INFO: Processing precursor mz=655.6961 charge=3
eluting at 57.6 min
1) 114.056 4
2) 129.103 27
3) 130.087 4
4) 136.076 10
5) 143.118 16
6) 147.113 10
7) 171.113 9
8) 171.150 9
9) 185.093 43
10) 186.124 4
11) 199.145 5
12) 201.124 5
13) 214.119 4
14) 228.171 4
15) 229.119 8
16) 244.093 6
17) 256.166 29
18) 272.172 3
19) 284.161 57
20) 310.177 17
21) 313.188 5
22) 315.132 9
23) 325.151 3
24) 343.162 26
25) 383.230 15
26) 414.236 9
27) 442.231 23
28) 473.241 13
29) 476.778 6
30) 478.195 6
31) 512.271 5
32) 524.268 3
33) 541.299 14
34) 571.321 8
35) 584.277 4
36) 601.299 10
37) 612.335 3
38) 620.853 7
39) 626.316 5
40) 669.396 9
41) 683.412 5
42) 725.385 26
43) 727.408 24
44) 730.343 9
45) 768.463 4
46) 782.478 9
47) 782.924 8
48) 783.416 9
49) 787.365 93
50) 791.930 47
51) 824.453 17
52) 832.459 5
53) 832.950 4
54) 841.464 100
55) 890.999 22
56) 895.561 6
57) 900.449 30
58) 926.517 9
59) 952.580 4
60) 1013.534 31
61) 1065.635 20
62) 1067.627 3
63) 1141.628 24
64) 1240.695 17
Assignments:
114.056  b_1
129.103  y_1-H2O
130.087  y_1-NH3
136.076  Y immonium
143.118  int(AV-CO)
147.113  y_1
171.113  int(AV)
171.150  int(VV-CO)
185.093  b_2
186.124  int(NV-CO)
199.145  int(VV)
201.124  int(VE-CO)
214.119  int(NV)
228.171  int(VK)
229.119  int(VE)
244.093  int(EN)
256.166  a_3
284.161  b_3
310.177  y_2
313.188  int(NVV)
315.132  int(GEQ)
325.151  int(VEN-H2O)
343.162  int(VEN)
383.230  b_4
442.231  int(VVEN)
473.241  y_3
476.778  b_9 2+
478.195  int(GEQY)
512.271  b_5
571.321  y_9 2+
584.277  y_4-NH3
601.299  y_4
612.335  y_10-NH3 2+
620.853  y_10 2+
626.316  b_6
725.385  b_7
727.408  y_12 2+
730.343  y_5
782.924  y_13-H2O 2+
783.416  y_13-NH3 2+
787.365  y_6
791.930  y_13 2+
824.453  b_8
832.459  y_14-H2O 2+
832.950  y_14-NH3 2+
841.464  y_14 2+
890.999  y_15 2+
900.449  y_7
926.517  y_16 2+
1013.534  y_8
1065.635  b_10
1141.628  y_9
1240.695  y_10
Putative peptide: [+42.0106]-AAVVENVVKLLGEQYYK (99%)
Modifications: acetylation on the N-terminus
Molecular formula: C91H145N21O27
Theoretical neutral mass: 1964.0619 Da
Error: +2.3 ppm
Explained intensity: 93%
Protein's organism: Homo sapiens
Precursor neutral mass: 1964.066 Da

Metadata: In terms of species, the sample is from Homo sapiens. Enzymatic digestion was performed using trypsin. Fragmentation method: HCD.